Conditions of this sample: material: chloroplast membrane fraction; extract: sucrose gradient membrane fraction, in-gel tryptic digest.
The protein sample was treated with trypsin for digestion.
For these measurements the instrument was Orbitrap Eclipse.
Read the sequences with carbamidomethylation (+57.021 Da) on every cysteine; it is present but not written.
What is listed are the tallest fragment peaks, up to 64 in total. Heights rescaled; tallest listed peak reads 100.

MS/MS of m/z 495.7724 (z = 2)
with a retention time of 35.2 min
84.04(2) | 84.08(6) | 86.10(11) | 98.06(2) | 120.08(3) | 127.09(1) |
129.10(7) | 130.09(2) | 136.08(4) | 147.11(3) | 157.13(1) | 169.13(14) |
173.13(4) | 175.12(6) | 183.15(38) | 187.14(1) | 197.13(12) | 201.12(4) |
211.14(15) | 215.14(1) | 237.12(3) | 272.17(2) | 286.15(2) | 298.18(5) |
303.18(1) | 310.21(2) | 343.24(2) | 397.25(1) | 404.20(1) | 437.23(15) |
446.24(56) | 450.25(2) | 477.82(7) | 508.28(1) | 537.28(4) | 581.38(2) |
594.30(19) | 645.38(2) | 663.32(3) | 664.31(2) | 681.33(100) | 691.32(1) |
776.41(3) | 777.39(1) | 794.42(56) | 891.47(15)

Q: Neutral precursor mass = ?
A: 989.530 Da, the result of (m/z minus 1.00728) times 2.

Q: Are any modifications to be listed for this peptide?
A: No reportable modification.

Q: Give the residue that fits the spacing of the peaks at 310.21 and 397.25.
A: The separation is 87.04, consistent with serine (S) at residue mass 87.03.

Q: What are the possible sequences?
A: VPLSGSFQR
ID confidence: 0.99
Not ruled out: none

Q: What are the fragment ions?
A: [(175.12, "y1"), (303.18, "y2"), (450.25, "y3"), (537.28, "y4"), (594.30, "y5"), (681.33, "y6"), (794.42, "y7"), (891.47, "y8"), (446.24, "y8++"), (197.13, "b2"), (310.21, "b3"), (397.25, "b4"), (286.15, "y2-NH3"), (663.32, "y6-H2O"), (664.31, "y6-NH3"), (776.41, "y7-H2O"), (777.39, "y7-NH3"), (437.23, "y8-H2O++"), (169.13, "a2"), (173.13, "int LS-CO"), (183.15, "int PL-CO"), (201.12, "int LS"), (211.14, "int PL"), (298.18, "int PLS"), (84.04, "imm Q-NH3"), (86.10, "imm L/I"), (120.08, "imm F")]

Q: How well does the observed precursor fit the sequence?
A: m/z calculated: 495.7720. Resulting error: +0.8 ppm.

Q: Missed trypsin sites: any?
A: No, none.

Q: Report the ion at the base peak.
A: The annotation at m/z 681.33 is y6, which stands for the last 6 residues (SGSFQR), charge 1+.